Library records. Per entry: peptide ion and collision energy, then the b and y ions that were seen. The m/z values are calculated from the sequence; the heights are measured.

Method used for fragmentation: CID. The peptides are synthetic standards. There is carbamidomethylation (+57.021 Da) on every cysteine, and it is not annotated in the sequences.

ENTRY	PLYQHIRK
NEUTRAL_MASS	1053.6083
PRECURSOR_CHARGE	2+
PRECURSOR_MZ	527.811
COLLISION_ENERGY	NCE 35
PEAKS
479.285 -> I=100 "y7++"
422.743 -> I=66 "y6++"
844.479 -> I=60 "y6"
454.759 -> I=57 "b7++"
553.357 -> I=49 "y4"
681.415 -> I=48 "y5"
502.266 -> I=43 "b4"
416.298 -> I=36 "y3"
211.144 -> I=32 "b2"
303.214 -> I=29 "y2"
908.510 -> I=28 "b7"
639.325 -> I=27 "b5"
752.409 -> I=25 "b6"
376.708 -> I=22 "b6++"
374.207 -> I=17 "b3"
277.182 -> I=14 "y4++"
957.563 -> I=8 "y7"
320.166 -> I=8 "b5++"
341.211 -> I=4 "y5++"

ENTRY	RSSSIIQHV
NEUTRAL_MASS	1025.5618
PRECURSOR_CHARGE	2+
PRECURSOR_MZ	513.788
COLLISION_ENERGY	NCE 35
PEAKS
455.249 -> I=100 "b8++"
772.431 -> I=85 "b7"
255.145 -> I=31 "y2"
644.373 -> I=26 "b6"
531.289 -> I=10 "b5"
496.288 -> I=8 "y4"
322.690 -> I=5 "b6++"
383.204 -> I=4 "y3"
909.490 -> I=3 "b8"
870.468 -> I=1 "y8"
386.719 -> I=1 "b7++"
331.172 -> I=1 "b3"
266.148 -> I=1 "b5++"
418.204 -> I=1 "b4"
609.372 -> I=1 "y5"
392.222 -> I=1 "y7++"
244.140 -> I=1 "b2"

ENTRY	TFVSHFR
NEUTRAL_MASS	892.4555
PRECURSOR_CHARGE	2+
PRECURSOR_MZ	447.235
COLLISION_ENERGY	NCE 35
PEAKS
645.347 -> I=100 "y5"
546.278 -> I=61 "y4"
249.123 -> I=48 "b2"
323.177 -> I=27 "y5++"
396.711 -> I=13 "y6++"
459.246 -> I=12 "y3"
322.187 -> I=11 "y2"
348.192 -> I=9 "b3"
572.283 -> I=4 "b5"
719.351 -> I=3 "b6"
175.119 -> I=3 "y1"
435.224 -> I=2 "b4"
273.643 -> I=2 "y4++"
792.415 -> I=1 "y6"
360.179 -> I=1 "b6++"

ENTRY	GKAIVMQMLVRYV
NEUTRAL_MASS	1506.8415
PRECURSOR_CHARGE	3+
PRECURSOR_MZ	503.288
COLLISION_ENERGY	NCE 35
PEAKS
536.306 -> I=100 "b10++"
536.319 -> I=100 "y4"
486.772 -> I=77 "b9++"
695.888 -> I=63 "b12++"
649.403 -> I=37 "y5"
437.251 -> I=36 "y3"
281.150 -> I=35 "y2"
614.357 -> I=32 "b11++"
626.351 -> I=31 "y10++"
430.230 -> I=30 "b8++"
454.755 -> I=29 "y7++"
569.809 -> I=28 "y9++"
780.444 -> I=28 "y6"
661.870 -> I=24 "y11++"
469.313 -> I=24 "b5"
325.205 -> I=18 "y5++"
390.725 -> I=18 "y6++"
364.710 -> I=18 "b7++"
600.354 -> I=16 "b6"
859.453 -> I=16 "b8"
370.245 -> I=14 "b4"
520.275 -> I=13 "y8++"
728.412 -> I=9 "b7"
186.124 -> I=7 "b2"
219.129 -> I=6 "y3++"
268.663 -> I=5 "y4++"
300.681 -> I=4 "b6++"
972.537 -> I=2 "b9"
257.161 -> I=2 "b3"
908.502 -> I=1 "y7"
235.160 -> I=1 "b5++"

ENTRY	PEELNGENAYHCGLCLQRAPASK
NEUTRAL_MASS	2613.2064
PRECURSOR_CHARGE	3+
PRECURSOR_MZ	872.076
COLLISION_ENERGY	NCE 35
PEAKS
1073.500 -> I=100 "y19++"
1016.478 -> I=78 "y18++"
1194.563 -> I=75 "y21++"
1130.042 -> I=54 "y20++"
923.446 -> I=34 "y16++"
749.374 -> I=26 "y13++"
830.906 -> I=24 "y14++"
1259.084 -> I=20 "y22++"
356.145 -> I=16 "b3"
680.845 -> I=16 "y12++"
1106.997 -> I=16 "b19++"
987.967 -> I=16 "y17++"
1030.546 -> I=11 "y9"
469.229 -> I=11 "b4"
1071.478 -> I=10 "b18++"
1191.042 -> I=10 "b21++"
757.432 -> I=8 "y7"
583.272 -> I=7 "b5"
629.373 -> I=7 "y6"
402.235 -> I=6 "y4"
1234.558 -> I=6 "b22++"
769.336 -> I=6 "b7"
1360.682 -> I=6 "y12"
1200.652 -> I=6 "y11"
1254.539 -> I=6 "b11"
707.788 -> I=5 "b12++"
515.777 -> I=4 "y9++"
473.272 -> I=4 "y5"
954.416 -> I=4 "b9"
1117.480 -> I=3 "b10"
600.830 -> I=3 "y11++"
929.398 -> I=3 "b16++"
1155.523 -> I=3 "b20++"
1497.741 -> I=2 "y13"
627.773 -> I=2 "b11++"
640.294 -> I=2 "b6"
736.299 -> I=2 "b13++"
1143.630 -> I=2 "y10"
1744.705 -> I=2 "b15"
572.319 -> I=1 "y10++"
1471.591 -> I=1 "b13"
883.379 -> I=1 "b8"
1414.569 -> I=1 "b12"
435.761 -> I=1 "y8++"
315.190 -> I=1 "y6++"
872.856 -> I=1 "b15++"
1857.789 -> I=1 "b16"
305.182 -> I=1 "y3"
866.424 -> I=1 "y15++"
1660.805 -> I=1 "y14"

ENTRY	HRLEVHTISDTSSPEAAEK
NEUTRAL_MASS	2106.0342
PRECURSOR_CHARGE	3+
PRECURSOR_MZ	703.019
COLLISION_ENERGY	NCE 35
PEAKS
1121.496 -> I=100 "y11"
594.810 -> I=86 "b10++"
437.238 -> I=71 "b7++"
536.294 -> I=67 "b4"
919.437 -> I=62 "y9"
537.296 -> I=62 "b9++"
645.333 -> I=52 "b11++"
818.389 -> I=44 "y8"
644.325 -> I=42 "y6"
493.780 -> I=40 "b8++"
732.365 -> I=37 "b13++"
635.362 -> I=37 "b5"
731.357 -> I=37 "y7"
786.381 -> I=34 "y15++"
688.849 -> I=32 "b12++"
1034.464 -> I=32 "y10"
980.972 -> I=30 "b18++"
386.714 -> I=30 "b6++"
668.317 -> I=27 "y13++"
772.421 -> I=25 "b6"
1234.580 -> I=23 "y12"
916.450 -> I=22 "b17++"
845.413 -> I=21 "b15++"
418.230 -> I=16 "y4"
880.932 -> I=16 "b16++"
907.444 -> I=15 "y17++"
1335.627 -> I=12 "y13"
873.469 -> I=10 "b7"
347.193 -> I=9 "y3"
276.155 -> I=8 "y2"
294.167 -> I=8 "b2"
736.847 -> I=7 "y14++"
407.251 -> I=6 "b3"
986.553 -> I=6 "b8"
460.222 -> I=6 "y9++"
322.666 -> I=3 "y6++"
1188.612 -> I=3 "b10"
517.735 -> I=3 "y10++"
409.698 -> I=2 "y8++"
318.185 -> I=1 "b5++"
850.902 -> I=1 "y16++"
268.651 -> I=1 "b4++"
547.272 -> I=1 "y5"
780.892 -> I=1 "b14++"
1289.660 -> I=1 "b11"
366.182 -> I=1 "y7++"
204.129 -> I=1 "b3++"
274.140 -> I=1 "y5++"
1073.585 -> I=1 "b9"
1463.724 -> I=1 "b13"

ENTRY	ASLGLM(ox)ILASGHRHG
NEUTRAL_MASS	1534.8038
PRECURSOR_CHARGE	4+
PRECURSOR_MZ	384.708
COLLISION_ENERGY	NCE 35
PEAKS
474.262 -> I=100 "y9++"
459.919 -> I=51 "y13+++"
361.178 -> I=47 "y7++"
417.720 -> I=31 "y8++"
422.224 -> I=13 "y12+++"
442.266 -> I=10 "b5"
365.522 -> I=9 "y10+++"
589.301 -> I=8 "b6"
369.199 -> I=8 "y3"
325.660 -> I=8 "y6++"
316.510 -> I=7 "y9+++"
278.816 -> I=6 "y8+++"
185.103 -> I=6 "y3++"
488.930 -> I=6 "y14+++"
702.385 -> I=5 "b7"
159.076 -> I=5 "b2"
632.833 -> I=5 "y12++"
547.780 -> I=4 "y10++"
403.217 -> I=4 "y11+++"
272.160 -> I=4 "b3"
213.098 -> I=3 "y2"
584.313 -> I=3 "b12++"
329.182 -> I=3 "b4"
282.143 -> I=3 "y5++"
169.424 -> I=2 "y4+++"
441.912 -> I=2 "b13+++"
487.598 -> I=1 "b14+++"
604.322 -> I=1 "y11++"
563.280 -> I=1 "y5"
241.121 -> I=1 "y7+++"
815.470 -> I=1 "b8"
721.349 -> I=1 "y7"
123.738 -> I=1 "y3+++"
650.312 -> I=1 "y6"
689.375 -> I=1 "y13++"

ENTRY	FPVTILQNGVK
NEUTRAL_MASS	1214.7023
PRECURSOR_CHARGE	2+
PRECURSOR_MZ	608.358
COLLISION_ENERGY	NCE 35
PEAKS
872.520 -> I=100 "y8"
534.824 -> I=64 "y10++"
658.388 -> I=64 "y6"
971.588 -> I=47 "y9"
771.472 -> I=42 "y7"
545.304 -> I=22 "y5"
558.329 -> I=16 "b5"
245.128 -> I=14 "b2"
344.197 -> I=14 "b3"
417.246 -> I=10 "y4"
671.413 -> I=9 "b6"
445.245 -> I=8 "b4"
486.298 -> I=8 "y9++"
1069.604 -> I=7 "b10"
1068.641 -> I=5 "y10"
799.471 -> I=5 "b7"
970.536 -> I=2 "b9"
303.203 -> I=2 "y3"
246.181 -> I=2 "y2"
913.514 -> I=2 "b8"
386.240 -> I=1 "y7++"
436.764 -> I=1 "y8++"
329.698 -> I=1 "y6++"
273.156 -> I=1 "y5++"

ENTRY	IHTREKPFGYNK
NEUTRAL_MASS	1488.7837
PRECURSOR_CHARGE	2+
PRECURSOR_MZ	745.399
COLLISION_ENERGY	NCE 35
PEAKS
765.437 -> I=100 "b6"
672.346 -> I=78 "b11++"
725.362 -> I=70 "y6"
615.325 -> I=24 "b10++"
1229.643 -> I=22 "b10"
1009.558 -> I=21 "b8"
688.857 -> I=20 "y11++"
637.342 -> I=18 "b5"
481.241 -> I=14 "y4"
251.150 -> I=14 "b2"
1239.648 -> I=13 "y10"
853.457 -> I=12 "y7"
1066.579 -> I=11 "b9"
620.328 -> I=11 "y10++"
508.299 -> I=9 "b4"
982.499 -> I=7 "y8"
261.156 -> I=7 "y2"
424.219 -> I=6 "y3"
628.309 -> I=5 "y5"
533.793 -> I=3 "b9++"
1138.600 -> I=3 "y9"
352.198 -> I=3 "b3"
505.283 -> I=2 "b8++"
1343.686 -> I=2 "b11"
862.489 -> I=2 "b7"
491.753 -> I=1 "y8++"
383.222 -> I=1 "b6++"
1376.707 -> I=1 "y11"

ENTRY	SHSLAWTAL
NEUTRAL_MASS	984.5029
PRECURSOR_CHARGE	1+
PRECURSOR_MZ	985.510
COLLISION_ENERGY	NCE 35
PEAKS
854.416 -> I=100 "b8"
682.331 -> I=48 "b6"
783.378 -> I=46 "b7"
496.251 -> I=24 "b5"
425.214 -> I=4 "b4"
761.419 -> I=4 "y7"
674.387 -> I=2 "y6"
561.303 -> I=1 "y5"
490.266 -> I=1 "y4"
898.478 -> I=1 "y8"
312.130 -> I=1 "b3"
304.187 -> I=1 "y3"

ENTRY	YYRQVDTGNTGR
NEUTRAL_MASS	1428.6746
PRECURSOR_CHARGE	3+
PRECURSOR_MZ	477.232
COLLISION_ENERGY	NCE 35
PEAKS
413.198 -> I=100 "b6++"
552.281 -> I=65 "y10++"
504.252 -> I=57 "y5"
605.300 -> I=51 "y6"
463.722 -> I=48 "b7++"
447.231 -> I=36 "y4"
720.327 -> I=32 "y7"
355.685 -> I=32 "b5++"
333.188 -> I=24 "y3"
303.154 -> I=21 "y6++"
825.389 -> I=19 "b6"
710.362 -> I=17 "b5"
633.813 -> I=17 "y11++"
492.233 -> I=16 "b8++"
327.134 -> I=14 "b2"
483.235 -> I=12 "b3"
549.254 -> I=10 "b9++"
611.294 -> I=8 "b4"
232.140 -> I=7 "y2"
599.778 -> I=6 "b10++"
360.667 -> I=5 "y7++"
306.150 -> I=4 "b4++"
926.437 -> I=3 "b7"
410.201 -> I=2 "y8++"
983.458 -> I=2 "b8"
224.119 -> I=1 "y4++"
252.630 -> I=1 "y5++"
628.289 -> I=1 "b11++"
175.119 -> I=1 "y1"
819.396 -> I=1 "y8"
242.121 -> I=1 "b3++"
167.098 -> I=1 "y3++"
1097.501 -> I=1 "b9"
947.454 -> I=1 "y9"

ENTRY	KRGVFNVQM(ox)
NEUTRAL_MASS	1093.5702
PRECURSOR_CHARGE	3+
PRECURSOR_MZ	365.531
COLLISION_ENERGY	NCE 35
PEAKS
465.269 -> I=100 "b8++"
401.240 -> I=31 "b7++"
166.053 -> I=26 "y1"
393.180 -> I=8 "y3"
351.706 -> I=5 "b6++"
294.112 -> I=3 "y2"
441.293 -> I=1 "b4"
588.362 -> I=1 "b5"
507.223 -> I=1 "y4"
342.225 -> I=1 "b3"
221.150 -> I=1 "b4++"
702.405 -> I=1 "b6"
285.203 -> I=1 "b2"
801.473 -> I=1 "b7"
654.292 -> I=1 "y5"
143.105 -> I=1 "b2++"

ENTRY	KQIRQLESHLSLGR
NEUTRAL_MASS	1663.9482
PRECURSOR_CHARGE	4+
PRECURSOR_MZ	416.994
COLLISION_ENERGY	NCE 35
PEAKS
512.958 -> I=100 "y13+++"
432.257 -> I=44 "y4"
432.577 -> I=44 "y11+++"
560.815 -> I=29 "b9++"
470.272 -> I=18 "y12+++"
345.224 -> I=16 "y3"
545.341 -> I=15 "y5"
440.918 -> I=11 "b11+++"
175.119 -> I=10 "y1"
374.212 -> I=8 "b9+++"
273.174 -> I=7 "y5++"
385.219 -> I=7 "y7++"
497.619 -> I=6 "b13+++"
129.084 -> I=5 "b2++"
341.703 -> I=4 "y6++"
384.248 -> I=4 "b6++"
328.526 -> I=3 "b8+++"
327.706 -> I=3 "b5++"
232.140 -> I=3 "y2"
492.285 -> I=3 "b8++"
449.741 -> I=3 "y8++"
506.283 -> I=2 "y9++"
570.312 -> I=2 "y10++"
648.363 -> I=2 "y11++"
263.677 -> I=2 "b4++"
173.116 -> I=2 "y3++"
448.769 -> I=2 "b7++"
526.346 -> I=1 "b4"
478.612 -> I=1 "b12+++"
654.405 -> I=1 "b5"
370.245 -> I=1 "b3"
176.120 -> I=1 "b4+++"
218.806 -> I=1 "b5+++"
617.357 -> I=1 "b10++"
682.399 -> I=1 "y6"
769.432 -> I=1 "y7"
411.907 -> I=1 "b10+++"
216.632 -> I=1 "y4++"
228.138 -> I=1 "y6+++"
299.515 -> I=1 "b7+++"
300.163 -> I=1 "y8+++"
257.149 -> I=1 "y7+++"
257.161 -> I=1 "b2"
256.501 -> I=1 "b6+++"
717.415 -> I=1 "b12++"
898.474 -> I=1 "y8"
983.563 -> I=1 "b8"
896.531 -> I=1 "b7"
745.926 -> I=1 "b13++"
767.489 -> I=1 "b6"